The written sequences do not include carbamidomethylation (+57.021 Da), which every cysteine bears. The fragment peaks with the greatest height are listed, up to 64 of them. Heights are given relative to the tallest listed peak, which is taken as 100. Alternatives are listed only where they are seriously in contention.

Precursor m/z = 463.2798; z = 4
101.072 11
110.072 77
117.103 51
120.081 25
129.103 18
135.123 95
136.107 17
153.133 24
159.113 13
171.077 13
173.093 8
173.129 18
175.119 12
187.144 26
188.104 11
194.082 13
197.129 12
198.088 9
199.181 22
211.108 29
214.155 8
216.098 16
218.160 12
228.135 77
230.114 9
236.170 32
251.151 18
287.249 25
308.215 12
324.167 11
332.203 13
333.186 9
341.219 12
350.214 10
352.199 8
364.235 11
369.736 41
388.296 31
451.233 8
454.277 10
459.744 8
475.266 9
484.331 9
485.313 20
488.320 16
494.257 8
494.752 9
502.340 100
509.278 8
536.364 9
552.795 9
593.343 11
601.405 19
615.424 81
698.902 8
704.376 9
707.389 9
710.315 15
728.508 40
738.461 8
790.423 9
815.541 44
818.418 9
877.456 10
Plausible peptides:
1. VQLLHTQNTSLINTK[Label:13C(6)]K[Label:13C(6)] - very strong
Modifications: a heavy SILAC label on K15 and a heavy SILAC label on K16
Calculated monoisotopic mass: 1849.0824 Da
Error: +4.1 ppm
Explained intensity: 65%
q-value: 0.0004
Precursor neutral mass: 1849.090 Da
Annotation: 153.133: y1, 287.249: y2, 388.296: y3, 502.340: y4, 615.424: y5, 308.215: y5^2, 728.508: y6, 815.541: y7, 698.902: y12^2, 228.135: b2, 341.219: b3, 135.123: y1-H2O, 136.107: y1-NH3, 484.331: y4-H2O, 485.313: y4-NH3, 211.108: b2-NH3, 509.278: b9-H2O^2, 552.795: b10-H2O^2, 188.104: NT-CO internal, 198.088: NT-H2O internal, 216.098: NT internal, 218.160: TK[Label:13C(6)]-H2O internal, 230.114: TQ internal, 236.170: TK[Label:13C(6)] internal, 251.151: LH internal, 332.203: NTK[Label:13C(6)]-H2O internal, 350.214: NTK[Label:13C(6)] internal, 352.199: LHT internal, 364.235: LLH internal, 101.072: Imm-Q, 110.072: Imm-H

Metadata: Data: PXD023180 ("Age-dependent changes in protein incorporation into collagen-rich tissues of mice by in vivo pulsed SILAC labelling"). Sample: Mus musculus. Conditions of this sample: treatment: pulsed SILAC heavy lysine diet. enzyme=trypsin. Ion dissociation was performed by HCD.